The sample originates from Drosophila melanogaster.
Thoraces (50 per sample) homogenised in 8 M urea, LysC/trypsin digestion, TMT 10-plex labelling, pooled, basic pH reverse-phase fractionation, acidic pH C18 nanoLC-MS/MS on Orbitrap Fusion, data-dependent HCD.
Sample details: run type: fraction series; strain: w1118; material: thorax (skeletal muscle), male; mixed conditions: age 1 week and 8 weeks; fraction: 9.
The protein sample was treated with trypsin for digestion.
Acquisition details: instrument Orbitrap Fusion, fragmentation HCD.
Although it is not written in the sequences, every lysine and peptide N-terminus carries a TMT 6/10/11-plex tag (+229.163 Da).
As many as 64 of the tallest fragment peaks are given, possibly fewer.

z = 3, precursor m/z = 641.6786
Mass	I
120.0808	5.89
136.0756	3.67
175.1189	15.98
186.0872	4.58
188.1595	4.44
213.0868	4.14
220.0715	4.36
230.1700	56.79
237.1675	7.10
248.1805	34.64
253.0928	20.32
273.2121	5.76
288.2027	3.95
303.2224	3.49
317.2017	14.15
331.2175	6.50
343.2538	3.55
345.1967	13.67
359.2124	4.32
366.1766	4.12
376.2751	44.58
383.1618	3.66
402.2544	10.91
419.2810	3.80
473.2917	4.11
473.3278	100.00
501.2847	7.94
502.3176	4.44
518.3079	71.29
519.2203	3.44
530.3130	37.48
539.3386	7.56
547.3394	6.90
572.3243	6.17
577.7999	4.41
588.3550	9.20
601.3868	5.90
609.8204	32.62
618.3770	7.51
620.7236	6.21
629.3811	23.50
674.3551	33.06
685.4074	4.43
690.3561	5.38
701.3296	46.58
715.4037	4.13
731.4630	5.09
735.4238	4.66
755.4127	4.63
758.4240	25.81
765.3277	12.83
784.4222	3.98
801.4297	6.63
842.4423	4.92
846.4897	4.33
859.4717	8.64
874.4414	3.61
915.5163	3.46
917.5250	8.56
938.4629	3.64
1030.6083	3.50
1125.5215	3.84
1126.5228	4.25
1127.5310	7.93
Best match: TAQVETSGGQFDPK (very strong, 99%)
Mods: only the fixed ones; Precursor mass error: -0.6 ppm; Matched intensity: 44%; Bonds covered: 10 of 13; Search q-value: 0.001; Protein match: Protein 4.1 homolog (cora, Q9V8R9); Protein positions: 1016-1029; Measured neutral mass: 1922.014 Da; Order not shown by the fragments: S7-Q10
What each peak is: 376.2751 is y1; 473.3278 is y2; 237.1675 is y2 2+; 588.3550 is y3; 735.4238 is y4; 331.2175 is b1; 402.2544 is b2; 530.3130 is b3; 629.3811 is b4; 758.4240 is b5; 859.4717 is b6; 359.2124 is y4-H2O 2+; 842.4423 is b6-NH3; 303.2224 is a1; 502.3176 is a3; 601.3868 is a4; 120.0808 is imm(F); 230.1700 is intact tag